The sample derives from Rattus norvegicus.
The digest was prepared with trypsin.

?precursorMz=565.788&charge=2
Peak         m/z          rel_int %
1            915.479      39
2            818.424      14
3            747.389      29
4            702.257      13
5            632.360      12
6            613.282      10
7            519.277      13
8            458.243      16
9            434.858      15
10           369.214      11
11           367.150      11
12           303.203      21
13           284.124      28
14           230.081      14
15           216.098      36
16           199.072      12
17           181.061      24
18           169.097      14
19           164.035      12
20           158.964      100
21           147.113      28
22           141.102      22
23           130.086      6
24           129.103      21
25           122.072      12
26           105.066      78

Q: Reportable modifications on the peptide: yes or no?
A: No modification to report.

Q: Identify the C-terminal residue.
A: K = lysine.

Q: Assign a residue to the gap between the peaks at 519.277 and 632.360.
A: Gap: 113.083 | Match: leucine or isoleucine (L/I) | Residue mass: 113.084

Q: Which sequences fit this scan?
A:
1. SQPADITDGVK - 0.99

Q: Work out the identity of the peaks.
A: 129.103 [y1-H2O], 130.086 [y1-NH3], 147.113 [y1], 199.072 [b2-NH3], 216.098 [b2], 284.124 [internal PAD], 303.203 [y3], 458.243 [y9^2+], 519.277 [y5], 613.282 [internal PADITD], 632.360 [y6], 747.389 [y7], 818.424 [y8], 915.479 [y9]